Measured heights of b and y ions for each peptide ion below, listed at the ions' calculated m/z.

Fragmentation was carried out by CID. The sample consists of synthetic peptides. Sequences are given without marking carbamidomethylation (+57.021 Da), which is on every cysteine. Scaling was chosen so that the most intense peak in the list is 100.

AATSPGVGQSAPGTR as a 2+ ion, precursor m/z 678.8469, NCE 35
[
1182.57:2.0 b14,
1113.56:4.0 y12,
1026.53:45.0 y11,
929.48:6.0 y10,
927.45:30.0 b11,
872.46:4.0 y9,
856.42:5.0 b10,
773.39:41.0 y8,
769.38:6.0 b9,
716.37:7.0 y7,
643.33:2.0 y14 2+,
641.33:3.0 b8,
607.81:16.0 y13 2+,
588.31:13.0 y6,
584.30:12.0 b7,
557.29:33.0 y12 2+,
513.77:100.0 y11 2+,
501.28:11.0 y5,
430.24:65.0 y4,
333.19:1.0 y3,
331.16:3.0 b4
]

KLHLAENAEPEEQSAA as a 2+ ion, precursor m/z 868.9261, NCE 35
[
1495.67:5.0 y14,
1489.73:2.0 b13,
1361.67:12.0 b12,
1358.61:3.0 y13,
1245.52:4.0 y12,
1232.63:7.0 b11,
1174.49:5.0 y11,
1103.58:1.0 b10,
1045.44:5.0 y10,
1006.53:90.0 b9,
931.40:5.0 y9,
877.49:7.0 b8,
860.36:33.0 y8,
824.40:100.0 b15 2+,
806.45:20.0 b7,
804.88:16.0 y15 2+,
788.88:51.0 b14 2+,
748.34:2.0 y14 2+,
745.37:40.0 b13 2+,
731.32:66.0 y7,
692.41:14.0 b6,
681.34:9.0 b12 2+,
634.27:3.0 y6,
616.82:5.0 b11 2+,
563.37:3.0 b5,
552.30:2.0 b10 2+,
505.23:2.0 y5,
503.77:2.0 b9 2+,
492.33:6.0 b4,
439.25:2.0 b8 2+,
379.25:4.0 b3,
376.18:2.0 y4
]

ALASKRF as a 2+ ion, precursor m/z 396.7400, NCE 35
[
721.44:2.1 y6,
627.39:1.1 b6,
608.35:100.0 y5,
537.31:37.9 y4,
471.29:4.2 b5,
450.28:11.6 y3,
361.22:72.6 y6 2+,
322.19:82.1 y2,
314.20:16.8 b6 2+,
304.68:94.7 y5 2+,
269.16:5.3 y4 2+,
256.17:10.5 b3,
236.15:2.1 b5 2+,
185.13:45.3 b2,
166.09:27.4 y1
]

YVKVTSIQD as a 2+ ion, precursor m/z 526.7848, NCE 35
[
919.52:5.0 b8,
791.47:85.0 b7,
790.43:73.0 y7,
678.38:17.0 b6,
662.34:25.0 y6,
591.35:48.0 b5,
563.27:9.0 y5,
490.30:12.0 b4,
462.22:27.0 y4,
460.27:100.0 b8 2+,
445.25:3.0 y8 2+,
396.24:13.0 b7 2+,
395.72:19.0 y7 2+,
391.23:10.0 b3,
375.19:5.0 y3,
263.14:26.0 b2,
262.10:27.0 y2,
245.65:1.0 b4 2+
]

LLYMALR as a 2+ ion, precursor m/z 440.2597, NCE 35
[
766.43:3.0 y6,
705.40:1.0 b6,
653.34:100.0 y5,
592.32:2.0 b5,
521.28:2.0 b4,
490.28:13.0 y4,
390.24:6.0 b3,
383.72:2.0 y6 2+,
359.24:6.0 y3,
327.18:7.0 y5 2+,
288.20:2.0 y2,
245.64:2.0 y4 2+,
227.18:27.0 b2,
175.12:1.0 y1
]

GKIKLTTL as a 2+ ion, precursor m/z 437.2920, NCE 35
[
742.48:23.0 b7,
688.46:100.0 y6,
641.43:20.0 b6,
575.38:38.0 y5,
540.39:11.0 b5,
447.28:2.0 y4,
427.30:18.0 b4,
408.78:5.0 y7 2+,
371.74:21.0 b7 2+,
334.20:4.0 y3,
321.22:1.0 b6 2+,
299.21:17.0 b3,
270.70:1.0 b5 2+,
233.15:29.0 y2,
186.12:38.0 b2,
132.10:6.0 y1
]

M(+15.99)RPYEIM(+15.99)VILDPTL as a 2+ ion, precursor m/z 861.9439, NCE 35
[
1419.74:3.0 y12,
1393.69:100.0 b11,
1278.66:51.0 b10,
1165.57:42.0 b9,
1052.49:31.0 b8,
1030.59:3.0 y9,
953.42:5.0 b7,
917.50:4.0 y8,
806.39:9.0 b6,
796.40:24.0 b13 2+,
770.47:4.0 y7,
745.87:7.0 b12 2+,
697.35:22.0 b11 2+,
693.30:4.0 b5,
671.40:17.0 y6,
639.83:8.0 b10 2+,
583.29:11.0 b9 2+,
564.26:1.0 b4,
558.31:10.0 y5,
526.75:8.0 b8 2+,
477.21:3.0 b7 2+,
445.23:20.0 y4,
330.20:39.0 y3,
304.14:1.0 b2
]

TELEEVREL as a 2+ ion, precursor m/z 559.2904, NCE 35
[
1016.53:21.0 y8,
986.48:100.0 b8,
887.48:14.0 y7,
857.44:18.0 b7,
774.40:8.0 y6,
701.34:22.0 b6,
645.36:6.0 y5,
602.27:13.0 b5,
516.31:9.0 y4,
493.74:4.0 b8 2+,
473.22:3.0 b4,
444.25:2.0 y7 2+,
417.25:6.0 y3,
387.70:2.0 y6 2+,
344.18:3.0 b3,
261.14:2.0 y2,
231.10:7.0 b2,
132.10:33.0 y1
]

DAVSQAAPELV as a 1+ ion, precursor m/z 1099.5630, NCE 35
[
984.54:3.0 y10,
982.48:100.0 b10,
869.40:10.0 b9,
814.43:13.0 y8,
740.36:2.0 b8,
727.40:3.0 y7,
643.30:45.0 b7,
599.34:5.0 y6,
572.27:2.0 b6,
528.30:10.0 y5,
457.27:18.0 y4
]